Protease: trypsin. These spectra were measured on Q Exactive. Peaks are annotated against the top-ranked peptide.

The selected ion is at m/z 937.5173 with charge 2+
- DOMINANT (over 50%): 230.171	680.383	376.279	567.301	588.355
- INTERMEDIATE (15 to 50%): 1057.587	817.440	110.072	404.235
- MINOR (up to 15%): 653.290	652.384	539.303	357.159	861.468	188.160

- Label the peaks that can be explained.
  imm H (110.072); whole tag (230.171); internal PVC(cam) (357.159); y1+ (376.279); b2+ (404.235); a3+ (539.303); b3+ (567.301); y3+ (588.355); a4+ (652.384); b4+ (680.383); b5+ (817.440); y5+ (861.468); y7+ (1057.587)

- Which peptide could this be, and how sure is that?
  (tmt)-SSYIHPVC(cam)LPDK(tmt)
ID confidence: 99%

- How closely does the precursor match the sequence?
  Expected m/z 937.5160; deviation +1.4 ppm.

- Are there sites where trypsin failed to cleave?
  None were missed.